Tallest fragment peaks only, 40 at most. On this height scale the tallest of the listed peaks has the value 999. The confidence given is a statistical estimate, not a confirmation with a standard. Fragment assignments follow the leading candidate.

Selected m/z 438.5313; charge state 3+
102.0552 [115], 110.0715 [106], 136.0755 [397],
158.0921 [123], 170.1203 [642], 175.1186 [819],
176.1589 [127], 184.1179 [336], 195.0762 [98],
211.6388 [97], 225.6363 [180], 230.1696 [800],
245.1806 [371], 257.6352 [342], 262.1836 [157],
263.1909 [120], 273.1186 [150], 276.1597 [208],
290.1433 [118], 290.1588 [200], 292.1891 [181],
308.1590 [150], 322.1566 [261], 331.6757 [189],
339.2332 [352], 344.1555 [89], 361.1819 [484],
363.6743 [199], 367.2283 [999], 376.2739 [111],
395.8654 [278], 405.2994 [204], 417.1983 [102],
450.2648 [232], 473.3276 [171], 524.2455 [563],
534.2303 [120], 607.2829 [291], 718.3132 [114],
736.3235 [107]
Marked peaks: y1 = 175.1186, y2 = 290.1433, y3 = 361.1819, y4 = 524.2455, b1 = 367.2283, b1²⁺ = 184.1179, b2²⁺ = 257.6352, b3²⁺ = 322.1566, y1-NH3 = 158.0921, y2-NH3 = 273.1186, y3-NH3 = 344.1555, y5-CH4SO = 607.2829, y6-CH4SO = 736.3235, b2-CH4SO = 450.2648, a1 = 339.2332, parent-CH4SO³⁺ = 417.1983, imm E = 102.0552, imm H = 110.0715, imm Y = 136.0755, tag ion = 230.1696
Proposed sequence: [+229.1629]-HM[+15.9949]EM[+15.9949]YADR
Estimated confidence: 99%
Formula: C51[13C]4H85N14[15N]O18S2; Monoisotopic mass: 1312.5743 Da; Mass error: -1.7 ppm; Source protein: Acetyl-CoA carboxylase 1 (Acaca, Q5SWU9); Organism: Mus musculus; Stretches of unproven order: none

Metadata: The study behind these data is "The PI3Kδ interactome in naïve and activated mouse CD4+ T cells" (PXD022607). The sample derives from Mus musculus. Conditions of this sample: material: CD4+ T cell blasts; extract: streptavidin affinity purification; mixed: p110δ-AviTag vs control pull-down, unstimulated vs TCR-stimulated. Digested with trypsin. Fragmentation was carried out by HCD, with Q Exactive Plus as the instrument.